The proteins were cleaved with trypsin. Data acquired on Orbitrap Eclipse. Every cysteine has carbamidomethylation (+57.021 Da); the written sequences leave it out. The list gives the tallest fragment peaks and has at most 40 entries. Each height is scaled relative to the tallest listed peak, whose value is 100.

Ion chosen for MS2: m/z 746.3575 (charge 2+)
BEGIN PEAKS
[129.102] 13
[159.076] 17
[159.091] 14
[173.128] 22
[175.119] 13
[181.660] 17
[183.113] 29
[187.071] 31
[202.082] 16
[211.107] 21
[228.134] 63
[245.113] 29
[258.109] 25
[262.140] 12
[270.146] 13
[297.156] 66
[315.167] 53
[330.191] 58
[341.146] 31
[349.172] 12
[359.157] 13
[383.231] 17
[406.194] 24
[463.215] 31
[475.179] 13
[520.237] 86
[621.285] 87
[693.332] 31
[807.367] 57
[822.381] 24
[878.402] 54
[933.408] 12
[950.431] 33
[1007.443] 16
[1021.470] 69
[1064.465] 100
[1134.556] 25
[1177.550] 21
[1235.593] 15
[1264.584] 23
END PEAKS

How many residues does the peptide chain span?
15 residues long.

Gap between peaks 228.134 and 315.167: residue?
The residue matching the gap of 87.033 is serine (S), residue mass 87.032.

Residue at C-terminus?
K = lysine.

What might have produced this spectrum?
LNSLGEAWTGGGSDK - almost certain, 99%

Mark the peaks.
262.14,y2
349.17,y3
406.19,y4
463.22,y5
520.24,y6
621.29,y7
807.37,y8
878.40,y9
1007.44,y10
1064.47,y11
1177.55,y12
1264.58,y13
228.13,b2
315.17,b3
129.10,y1-H2O
245.11,y2-NH3
211.11,b2-NH3
297.16,b3-H2O
159.08,int. TG
187.07,int. GE
202.08,int. NS
258.11,int. GEA
159.09,imm(W)